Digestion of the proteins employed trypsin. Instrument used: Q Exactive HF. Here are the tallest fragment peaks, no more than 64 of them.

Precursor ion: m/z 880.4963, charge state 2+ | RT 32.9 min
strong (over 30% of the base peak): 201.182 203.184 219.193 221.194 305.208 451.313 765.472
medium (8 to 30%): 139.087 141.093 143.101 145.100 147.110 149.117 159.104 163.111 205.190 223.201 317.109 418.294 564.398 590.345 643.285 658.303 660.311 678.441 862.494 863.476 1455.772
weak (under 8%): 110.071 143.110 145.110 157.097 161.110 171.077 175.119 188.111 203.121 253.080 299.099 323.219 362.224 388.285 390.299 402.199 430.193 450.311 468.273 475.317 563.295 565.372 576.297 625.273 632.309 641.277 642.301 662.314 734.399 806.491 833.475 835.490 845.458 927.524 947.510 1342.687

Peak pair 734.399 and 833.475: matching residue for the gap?
Observed 99.076, residue mass 99.068, matched to valine (V).

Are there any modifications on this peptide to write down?
Yes, the following: an iTRAQ 8-plex tag on the N-terminus and an iTRAQ 8-plex tag on K11.

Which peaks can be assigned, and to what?
451.313 [y1+ +K[iTRAQ8plex]] | 565.372 [y2+ +N] | 927.524 [y5+ +NTF] | 1342.687 [y10+] | 418.294 [b1+ +[iTRAQ8plex]-I] | 475.317 [b2+ +G] | 590.345 [b3+ +D] | 734.399 [b5+ +GS] | 833.475 [b6+ +V] | 947.510 [b7+ +N] | 390.299 [a1+] | 317.109 [internal GDGS] | 402.199 [internal SVNT]

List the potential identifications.
[iTRAQ8plex]-IGDGSVNTFNK[iTRAQ8plex] 99%

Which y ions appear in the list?
y1, y2, y5 and y10.

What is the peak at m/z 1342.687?
The annotation at m/z 1342.687 is y10+, which stands for the last 10 residues (GDGSVNTFNK), charge 1+.

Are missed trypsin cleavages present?
There are none.